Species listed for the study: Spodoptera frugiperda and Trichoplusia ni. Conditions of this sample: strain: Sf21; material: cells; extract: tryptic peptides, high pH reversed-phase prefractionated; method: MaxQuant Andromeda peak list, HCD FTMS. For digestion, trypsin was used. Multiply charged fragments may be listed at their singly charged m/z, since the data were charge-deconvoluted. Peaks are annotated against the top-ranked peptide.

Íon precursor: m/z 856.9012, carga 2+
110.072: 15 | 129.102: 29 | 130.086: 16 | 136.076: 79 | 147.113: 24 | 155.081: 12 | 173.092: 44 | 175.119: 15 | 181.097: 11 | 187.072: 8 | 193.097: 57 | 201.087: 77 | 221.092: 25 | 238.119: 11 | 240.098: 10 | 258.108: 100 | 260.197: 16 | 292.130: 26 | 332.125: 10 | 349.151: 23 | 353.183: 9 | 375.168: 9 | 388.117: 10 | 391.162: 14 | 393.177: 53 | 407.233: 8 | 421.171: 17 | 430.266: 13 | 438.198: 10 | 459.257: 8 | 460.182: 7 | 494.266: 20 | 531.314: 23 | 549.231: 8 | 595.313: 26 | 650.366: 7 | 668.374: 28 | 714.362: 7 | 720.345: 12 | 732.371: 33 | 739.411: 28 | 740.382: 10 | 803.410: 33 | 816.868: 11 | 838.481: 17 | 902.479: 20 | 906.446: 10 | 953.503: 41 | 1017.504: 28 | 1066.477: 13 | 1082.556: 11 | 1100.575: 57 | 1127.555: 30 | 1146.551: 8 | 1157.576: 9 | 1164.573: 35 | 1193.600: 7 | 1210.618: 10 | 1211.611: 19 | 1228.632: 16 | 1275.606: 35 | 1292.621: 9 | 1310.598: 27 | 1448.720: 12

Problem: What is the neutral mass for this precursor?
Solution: 1711.788 Da, obtained as 2 × (m/z − 1.00728).

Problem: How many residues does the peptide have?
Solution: The peptide has 15 residues.

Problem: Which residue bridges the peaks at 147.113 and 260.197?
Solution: Gap: 113.084 | Match: leucine or isoleucine (L/I) | Residue mass: 113.084

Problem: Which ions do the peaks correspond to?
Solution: 147.11 -> y1; 260.20 -> y2; 407.23 -> y3; 494.27 -> y4; 595.31 -> y5; 732.37 -> y6; 803.41 -> y7; 902.48 -> y8; 1017.50 -> y9; 1164.57 -> y10; 1292.62 -> y11; 201.09 -> b2; 258.11 -> b3; 421.17 -> b4; 549.23 -> b5; 129.10 -> y1-H2O; 130.09 -> y1-NH3; 430.27 -> y4-CH4SO; 531.31 -> y5-CH4SO; 668.37 -> y6-CH4SO; 714.36 -> y6-H2O; 739.41 -> y7-CH4SO; 838.48 -> y8-CH4SO; 953.50 -> y9-CH4SO; 1100.58 -> y10-CH4SO; 1228.63 -> y11-CH4SO; 1275.61 -> y11-NH3; 1448.72 -> y13-CH4SO; 240.10 -> b3-H2O; 173.09 -> a2; 393.18 -> a4; 187.07 -> EG internal; 193.10 -> GY-CO internal; 221.09 -> GY internal; 292.13 -> YQ internal; 349.15 -> GYQ internal; 391.16 -> QFD internal; 110.07 -> H immonium; 136.08 -> Y immonium

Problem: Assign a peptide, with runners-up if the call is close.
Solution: {"AEGYQFDVAHTSM[Oxidation]LK": "99%"}

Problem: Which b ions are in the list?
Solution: b2, b3, b4 and b5.

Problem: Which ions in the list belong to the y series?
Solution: y1, y2, y3, y4, y5, y6, y7, y8, y9, y10 and y11.